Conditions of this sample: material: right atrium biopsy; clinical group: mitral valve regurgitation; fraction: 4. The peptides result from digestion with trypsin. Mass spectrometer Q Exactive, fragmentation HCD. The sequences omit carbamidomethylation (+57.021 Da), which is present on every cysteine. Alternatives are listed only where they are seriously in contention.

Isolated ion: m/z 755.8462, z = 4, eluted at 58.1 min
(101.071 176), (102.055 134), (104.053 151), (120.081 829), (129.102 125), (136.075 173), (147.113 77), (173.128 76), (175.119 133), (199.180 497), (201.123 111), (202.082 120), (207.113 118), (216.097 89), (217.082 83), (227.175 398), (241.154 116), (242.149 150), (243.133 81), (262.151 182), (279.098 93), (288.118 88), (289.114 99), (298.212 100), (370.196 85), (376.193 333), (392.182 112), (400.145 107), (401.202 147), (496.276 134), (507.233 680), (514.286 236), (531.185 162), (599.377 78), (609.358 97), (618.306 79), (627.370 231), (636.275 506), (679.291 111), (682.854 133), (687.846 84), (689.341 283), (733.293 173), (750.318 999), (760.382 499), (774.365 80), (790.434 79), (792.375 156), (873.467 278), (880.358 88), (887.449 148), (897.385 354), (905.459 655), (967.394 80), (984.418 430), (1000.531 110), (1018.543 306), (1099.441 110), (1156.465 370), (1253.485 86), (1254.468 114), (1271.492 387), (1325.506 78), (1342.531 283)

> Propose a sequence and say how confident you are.
  LLASEIYDILQSSNMADGDSFNEMNSR, 0.99

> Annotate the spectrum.
- y6, 750.318
- F immonium, 120.081
- y4, 507.233
- b8, 905.459
- y5, 636.275
- a2, 199.180
- y8, 984.418
- b2, 227.175
- y11, 1271.492
- y10, 1156.465
- y7, 897.385
- y3, 376.193
- b9, 1018.543
- y12, 1342.531
- b5, 514.286
- b6, 627.370
- y2, 262.151
- Q immonium, 101.071
- Y immonium, 136.075
- y6-NH3, 733.293
- M immonium, 104.053
- int. LQ, 242.149
- b8-H2O, 887.449
- int. LASE, 401.202
- b5-H2O, 496.276
- E immonium, 102.055
- y1, 175.119
- int. SN, 202.082
- y11-NH3, 1254.468
- int. IYD, 392.182
- y9, 1099.441
- b9-H2O, 1000.531
- b3, 298.212
- int. SSN, 289.114
- b6-H2O, 609.358
- int. YD, 279.098
- int. QS, 216.097
- y7-NH3, 880.358
- int. ASE, 288.118
- y11-H2O, 1253.485
- int. SE, 217.082
- int. EI, 243.133
- y8-NH3, 967.394
- b7, 790.434
- y12-NH3, 1325.506
- a6, 599.377

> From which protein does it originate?
Armadillo repeat-containing protein 1 (ARMC1, Q9NVT9), residues 101 to 127.

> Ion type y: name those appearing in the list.
y1, y2, y3, y4, y5, y6, y7, y8, y9, y10, y11 and y12.

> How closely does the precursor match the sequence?
The deviation from the calculated m/z of 755.8458 is +0.6 ppm.